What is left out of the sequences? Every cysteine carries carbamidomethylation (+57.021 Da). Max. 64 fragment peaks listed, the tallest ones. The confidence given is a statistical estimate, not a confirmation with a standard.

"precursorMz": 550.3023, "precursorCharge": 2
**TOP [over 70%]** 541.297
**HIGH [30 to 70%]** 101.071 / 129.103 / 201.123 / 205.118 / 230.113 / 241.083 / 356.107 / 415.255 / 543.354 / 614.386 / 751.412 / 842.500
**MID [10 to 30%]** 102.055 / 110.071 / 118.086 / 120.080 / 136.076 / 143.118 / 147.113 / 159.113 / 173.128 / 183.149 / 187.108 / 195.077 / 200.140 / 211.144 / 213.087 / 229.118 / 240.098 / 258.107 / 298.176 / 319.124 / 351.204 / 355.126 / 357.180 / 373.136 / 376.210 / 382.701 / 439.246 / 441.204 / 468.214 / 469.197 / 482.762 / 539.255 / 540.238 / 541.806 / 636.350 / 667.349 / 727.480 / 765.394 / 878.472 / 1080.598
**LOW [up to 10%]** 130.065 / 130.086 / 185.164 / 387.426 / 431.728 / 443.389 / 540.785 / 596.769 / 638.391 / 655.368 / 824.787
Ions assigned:
  118.086 y1 +V
  205.118 y2 +S
  415.255 y4 +PL
  543.354 y5 +K
  614.386 y6 +A
  842.500 y8 +DL
  258.107 b2 +QE
  373.136 b3 +D
  187.108 y2-H2O
  240.098 b2-H2O
  241.083 b2-NH3
  355.126 b3-H2O
  356.107 b3-NH3
  468.214 b4-H2O
  469.197 b4-NH3
  382.701 b7-H2O^2+
  439.246 b8-H2O^2+
  482.762 b9-H2O^2+
  101.071 a1
  230.113 a2
  541.297 precursor-H2O^2+
  173.128 internal-LS-CO
  183.149 internal-PL-CO
  200.140 internal-AK
  201.123 internal-LS
  211.144 internal-PL
  229.118 internal-DL
  298.176 internal-PLS
  102.055 immonium E
Potential peptides:
- QEDLAKPLSV (prob. 99%)
PTMs: none; Chemical formula: C48H82N12O17; Precursor error: -1.9 ppm; Explained intensity: 61%; Source protein: Thyroglobulin (TG, P01266); Taxon: Homo sapiens; Stretches of unproven order: Q1-E2, P7-L8

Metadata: Sample from Homo sapiens. Note that fragmentation was by HCD.